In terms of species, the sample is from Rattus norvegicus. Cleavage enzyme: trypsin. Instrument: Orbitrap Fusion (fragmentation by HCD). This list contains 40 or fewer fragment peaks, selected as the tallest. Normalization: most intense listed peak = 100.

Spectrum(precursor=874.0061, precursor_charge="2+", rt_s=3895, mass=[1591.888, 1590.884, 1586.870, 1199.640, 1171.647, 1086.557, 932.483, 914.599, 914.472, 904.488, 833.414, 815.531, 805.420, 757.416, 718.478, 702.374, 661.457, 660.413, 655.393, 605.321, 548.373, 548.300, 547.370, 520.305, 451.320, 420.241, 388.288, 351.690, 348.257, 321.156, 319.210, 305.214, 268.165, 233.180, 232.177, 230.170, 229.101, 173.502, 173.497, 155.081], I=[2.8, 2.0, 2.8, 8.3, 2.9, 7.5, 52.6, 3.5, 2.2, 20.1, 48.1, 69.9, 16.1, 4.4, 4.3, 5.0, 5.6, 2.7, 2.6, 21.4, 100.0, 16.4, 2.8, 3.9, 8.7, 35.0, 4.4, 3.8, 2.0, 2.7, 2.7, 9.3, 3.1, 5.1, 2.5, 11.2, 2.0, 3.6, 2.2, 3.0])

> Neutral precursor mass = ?
1745.998 Da, from (m/z − 1.00728) × 2.

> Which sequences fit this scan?
[TMTpro]-DQGPMVPGLPK[TMTpro] (confident, 99%)

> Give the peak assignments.
155.08 int. GP | 229.10 int. PM | 268.17 int. PGL | 305.21 whole tag | 420.24 b1 | 451.32 y1 | 520.31 a2 | 548.30 b2 | 548.37 y2 | 605.32 b3 | 661.46 y3 | 702.37 b4 | 718.48 y4 | 805.42 a5 | 815.53 y5 | 833.41 b5 | 904.49 a6 | 914.47 b6-H2O | 914.60 y6 | 932.48 b6 | 1086.56 b8 | 1171.65 a9 | 1199.64 b9

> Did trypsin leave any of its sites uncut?
It has none.

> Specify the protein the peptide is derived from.
Microtubule-associated protein 6 (Map6, Q63560), residues 657 to 667.

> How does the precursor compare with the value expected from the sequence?
Since the calculated m/z is 874.0070, the error works out to -1.1 ppm.

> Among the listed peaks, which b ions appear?
b1, b2, b3, b4, b5, b6, b8 and b9.